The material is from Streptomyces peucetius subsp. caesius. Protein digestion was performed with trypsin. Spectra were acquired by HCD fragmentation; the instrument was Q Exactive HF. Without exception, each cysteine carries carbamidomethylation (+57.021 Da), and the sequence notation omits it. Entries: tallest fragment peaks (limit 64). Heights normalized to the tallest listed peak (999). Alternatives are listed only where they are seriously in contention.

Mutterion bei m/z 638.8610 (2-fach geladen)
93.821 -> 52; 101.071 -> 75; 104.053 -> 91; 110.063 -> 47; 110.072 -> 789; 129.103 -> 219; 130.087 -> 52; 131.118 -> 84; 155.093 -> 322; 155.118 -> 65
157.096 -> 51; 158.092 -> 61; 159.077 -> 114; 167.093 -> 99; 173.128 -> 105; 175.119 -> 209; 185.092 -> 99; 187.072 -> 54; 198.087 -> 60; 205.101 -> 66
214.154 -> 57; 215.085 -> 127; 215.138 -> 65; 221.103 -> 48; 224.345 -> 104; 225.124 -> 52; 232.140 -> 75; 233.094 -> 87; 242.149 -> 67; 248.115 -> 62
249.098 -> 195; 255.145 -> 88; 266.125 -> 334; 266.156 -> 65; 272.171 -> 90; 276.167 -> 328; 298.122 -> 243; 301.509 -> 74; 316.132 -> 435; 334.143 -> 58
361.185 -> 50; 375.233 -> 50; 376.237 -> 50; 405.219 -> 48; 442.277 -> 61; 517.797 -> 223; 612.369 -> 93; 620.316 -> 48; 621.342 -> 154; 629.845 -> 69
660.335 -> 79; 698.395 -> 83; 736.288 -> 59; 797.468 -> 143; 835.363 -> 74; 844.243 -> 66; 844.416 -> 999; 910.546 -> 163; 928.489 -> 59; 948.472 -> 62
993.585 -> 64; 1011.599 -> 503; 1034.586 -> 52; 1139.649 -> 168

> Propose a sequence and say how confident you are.
1. HQTIVQQGLPR (99%)

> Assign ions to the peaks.
110.07 is imm. H, 1011.60 is y9, 266.13 is b2, 175.12 is y1, 249.10 is b2-NH3, 1139.65 is y10, 910.55 is y8, 797.47 is y7, 272.17 is y2, 255.15 is y2-NH3, 698.40 is y6, 101.07 is imm. Q, 993.59 is y9-H2O, 248.12 is b2-H2O, 158.09 is y1-NH3, 442.28 is y4

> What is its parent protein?
Putative cytochrome P450 (cyp8812, Q70AS0), residues 284 to 294.

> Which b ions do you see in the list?
b2.

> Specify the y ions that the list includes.
y1, y2, y4, y6, y7, y8, y9 and y10.

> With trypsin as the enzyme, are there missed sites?
None.